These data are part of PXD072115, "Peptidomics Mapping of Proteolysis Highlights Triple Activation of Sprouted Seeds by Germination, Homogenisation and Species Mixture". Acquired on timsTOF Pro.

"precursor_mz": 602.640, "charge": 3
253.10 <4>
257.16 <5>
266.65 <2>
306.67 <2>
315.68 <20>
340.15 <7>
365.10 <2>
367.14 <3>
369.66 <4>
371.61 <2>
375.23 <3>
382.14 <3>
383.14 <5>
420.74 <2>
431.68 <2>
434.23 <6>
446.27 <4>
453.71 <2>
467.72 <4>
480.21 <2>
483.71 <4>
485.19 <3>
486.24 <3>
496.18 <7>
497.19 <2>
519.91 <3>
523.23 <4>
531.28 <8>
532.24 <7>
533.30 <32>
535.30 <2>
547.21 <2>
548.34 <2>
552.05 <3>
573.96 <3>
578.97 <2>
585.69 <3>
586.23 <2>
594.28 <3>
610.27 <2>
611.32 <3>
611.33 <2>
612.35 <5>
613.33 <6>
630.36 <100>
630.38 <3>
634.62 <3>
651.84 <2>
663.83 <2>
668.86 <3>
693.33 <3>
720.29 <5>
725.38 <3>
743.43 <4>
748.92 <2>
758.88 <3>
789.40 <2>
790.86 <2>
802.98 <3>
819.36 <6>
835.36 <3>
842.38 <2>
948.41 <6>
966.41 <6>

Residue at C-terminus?
V, that is, valine.

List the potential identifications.
EVELNHDEPLPSATRV (prob. 99%)

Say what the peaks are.
y2-NH3 = 257.16, y6-H2O(2+) = 306.67, y6(2+) = 315.68, b3-H2O = 340.15, y3 = 375.23, y8(2+) = 420.74, y4 = 446.27, b8(2+) = 483.71, internal NHDE = 496.18, b9-H2O(2+) = 523.23, b9(2+) = 532.24, y5 = 533.30, y11(2+) = 611.32, y6-H2O = 612.35, y6-NH3 = 613.33, y6 = 630.36, y7 = 743.43, y14(2+) = 789.40, b7-H2O = 819.36, b8-H2O = 948.41, b8 = 966.41

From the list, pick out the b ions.
b8 and b9.

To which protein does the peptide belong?
Oil body-associated protein 1A (LOC101500351, A0A1S2YB75, Cicer arietinum), residues 222 to 237.

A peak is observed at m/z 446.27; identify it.
For m/z 446.27, the assignment is y4: the last 4 residues (ATRV), charge 1+.

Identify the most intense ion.
That's y6 at m/z 630.36, in other words the last 6 residues (PSATRV), charge 1+.